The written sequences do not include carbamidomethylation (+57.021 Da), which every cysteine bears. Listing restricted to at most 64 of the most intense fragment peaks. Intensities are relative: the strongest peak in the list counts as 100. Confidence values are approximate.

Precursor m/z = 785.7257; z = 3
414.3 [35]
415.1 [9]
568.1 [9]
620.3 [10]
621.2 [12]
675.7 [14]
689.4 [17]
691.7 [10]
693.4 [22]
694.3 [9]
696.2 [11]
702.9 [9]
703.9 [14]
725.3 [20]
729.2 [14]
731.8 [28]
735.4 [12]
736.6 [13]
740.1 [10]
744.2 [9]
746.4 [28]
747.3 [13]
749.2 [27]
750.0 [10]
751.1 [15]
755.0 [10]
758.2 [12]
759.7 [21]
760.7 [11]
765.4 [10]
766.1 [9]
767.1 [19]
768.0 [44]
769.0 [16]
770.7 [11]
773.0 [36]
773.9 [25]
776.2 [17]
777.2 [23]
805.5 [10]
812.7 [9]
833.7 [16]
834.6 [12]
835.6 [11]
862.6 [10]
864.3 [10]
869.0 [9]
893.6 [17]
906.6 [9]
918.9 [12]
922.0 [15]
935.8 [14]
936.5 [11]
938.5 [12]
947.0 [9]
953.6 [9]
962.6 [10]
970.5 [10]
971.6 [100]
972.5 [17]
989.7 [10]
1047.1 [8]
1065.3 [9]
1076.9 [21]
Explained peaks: y4+ at 414.3 | y7+ at 689.4 | y8+ at 746.4 | y9+ at 893.6 | b14++ at 805.5 | b16++ at 862.6 | b18++ at 971.6 | b20++ at 1076.9 | y4+ isotope at 415.1 | y8+ isotope at 747.3
ID: LQAESDSGEFWVLFGGFAPIGK
Match confidence: weak

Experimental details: Proteolytic enzyme: trypsin. Ions fragmented via CID. MS2 resolution: low (0.5 m/z tolerance).